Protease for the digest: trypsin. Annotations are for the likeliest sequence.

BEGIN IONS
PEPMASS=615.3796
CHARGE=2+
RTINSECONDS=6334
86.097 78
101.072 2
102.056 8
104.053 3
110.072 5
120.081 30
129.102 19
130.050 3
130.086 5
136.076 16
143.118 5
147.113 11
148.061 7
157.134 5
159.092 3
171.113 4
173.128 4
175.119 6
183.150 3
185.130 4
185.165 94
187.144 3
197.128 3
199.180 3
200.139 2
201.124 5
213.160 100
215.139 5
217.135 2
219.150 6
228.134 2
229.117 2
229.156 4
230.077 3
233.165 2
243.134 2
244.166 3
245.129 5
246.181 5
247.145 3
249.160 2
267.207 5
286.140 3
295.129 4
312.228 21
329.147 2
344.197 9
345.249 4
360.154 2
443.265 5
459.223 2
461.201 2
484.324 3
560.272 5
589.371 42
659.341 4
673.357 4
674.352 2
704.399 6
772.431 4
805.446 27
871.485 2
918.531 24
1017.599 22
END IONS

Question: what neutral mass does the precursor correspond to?
Applying (m/z − 1.00728) × 2 yields 1228.745 Da.

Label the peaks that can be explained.
147.11 y1 +K, 246.18 y2 +V, 345.25 y3 +V, 589.37 y5 +PF, 704.40 y6 +D, 805.45 y7 +T, 918.53 y8 +I, 1017.60 y9 +V, 213.16 b2 +VL, 312.23 b3 +V, 129.10 y1-H2O, 130.09 y1-NH3, 229.16 y2-NH3, 185.17 a2, 187.14 int. IT-CO, 197.13 int. IT-H2O, 215.14 int. IT, 217.14 int. PF-CO, 219.15 int. FV-CO, 245.13 int. PF, 247.15 int. FV, 344.20 int. PFV, 360.15 int. DPF, 443.27 int. PFVV, 459.22 int. DPFV, 461.20 int. TDPF, 86.10 immonium L/I, 120.08 immonium F

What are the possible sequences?
VLVITDPFVVK
Assignment confidence: confident, 99%

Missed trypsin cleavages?
Missed sites: 0.